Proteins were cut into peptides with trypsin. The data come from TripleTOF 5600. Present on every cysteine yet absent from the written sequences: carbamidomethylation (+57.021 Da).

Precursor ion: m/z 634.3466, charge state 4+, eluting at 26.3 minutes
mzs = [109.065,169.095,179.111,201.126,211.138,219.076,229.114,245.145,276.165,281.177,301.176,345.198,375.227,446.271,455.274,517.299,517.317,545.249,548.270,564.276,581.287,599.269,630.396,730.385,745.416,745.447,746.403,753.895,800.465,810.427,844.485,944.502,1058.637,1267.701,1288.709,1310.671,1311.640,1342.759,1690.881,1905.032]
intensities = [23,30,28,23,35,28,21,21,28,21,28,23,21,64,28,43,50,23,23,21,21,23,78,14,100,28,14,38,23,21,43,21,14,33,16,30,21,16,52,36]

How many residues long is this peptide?
The peptide is 25 residues long.

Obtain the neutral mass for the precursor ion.
In daltons, 2533.357, from (m/z − 1.00728) × 4.

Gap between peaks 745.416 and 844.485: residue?
Peak-to-peak difference 99.069; matches valine (V), residue mass 99.068.

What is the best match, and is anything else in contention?
1. M[+15.9949]ASSAVPEALHSIPVIAVDIAAVTR (99%)

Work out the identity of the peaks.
{"276.165": "y2+ +TR", "375.227": "y3+ +V", "446.271": "y4+ +A", "517.317": "y5+ +A", "630.396": "y6+ +I", "745.416": "y7+ +D", "844.485": "y8+ +V", "219.076": "b2+ +M[+15.9949]A", "599.269": "b12++", "1310.671": "b13+ +I", "753.895": "b15++ +PV", "810.427": "b16++ +I", "1690.881": "b17+ +A", "1905.032": "b19+ +VD", "179.111": "y3-H2O++", "545.249": "b6-H2O+", "201.126": "int SI", "229.114": "int DI"}

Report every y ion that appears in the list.
y2, y3, y4, y5, y6, y7 and y8.